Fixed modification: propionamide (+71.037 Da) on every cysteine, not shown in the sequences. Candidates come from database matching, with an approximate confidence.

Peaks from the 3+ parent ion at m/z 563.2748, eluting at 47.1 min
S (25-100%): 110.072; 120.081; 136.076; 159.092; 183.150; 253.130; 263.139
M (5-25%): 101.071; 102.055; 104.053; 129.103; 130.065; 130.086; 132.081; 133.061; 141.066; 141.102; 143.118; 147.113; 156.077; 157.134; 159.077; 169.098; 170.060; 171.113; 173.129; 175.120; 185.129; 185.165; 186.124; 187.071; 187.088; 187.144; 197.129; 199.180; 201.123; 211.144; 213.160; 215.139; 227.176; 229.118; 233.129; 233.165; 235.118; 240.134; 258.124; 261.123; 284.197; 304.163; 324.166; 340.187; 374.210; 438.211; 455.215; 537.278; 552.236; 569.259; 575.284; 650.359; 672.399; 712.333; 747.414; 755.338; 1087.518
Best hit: GEWPLEDNPLVNAPH
How sure: 0.99
PTMs: none | Elemental formula: C76H110N20O24 | Monoisotopic mass: 1686.8002 Da | Measured neutral mass: 1686.803 Da | Termini: one end was not made by the enzyme | Residues whose order the peaks leave open: G1-E2, W3-E6, D7-N8
Fragment annotation: imm E = 102.055, imm H = 110.072, y1 = 156.077, a2 = 159.077, imm W = 159.092, b2 = 187.071, y2-H2O = 235.118, y2 = 253.130, y3 = 324.166, int(PLE) = 340.187, y7++ = 374.210, y4 = 438.211, int(PLED) = 455.215, y5 = 537.278, int(PLEDN) = 569.259, y6 = 650.359, b6 = 712.333, y7 = 747.414, y10-H2O = 1087.518

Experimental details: The peptides come from proteins digested with trypsin. The instrument in this experiment was Q Exactive.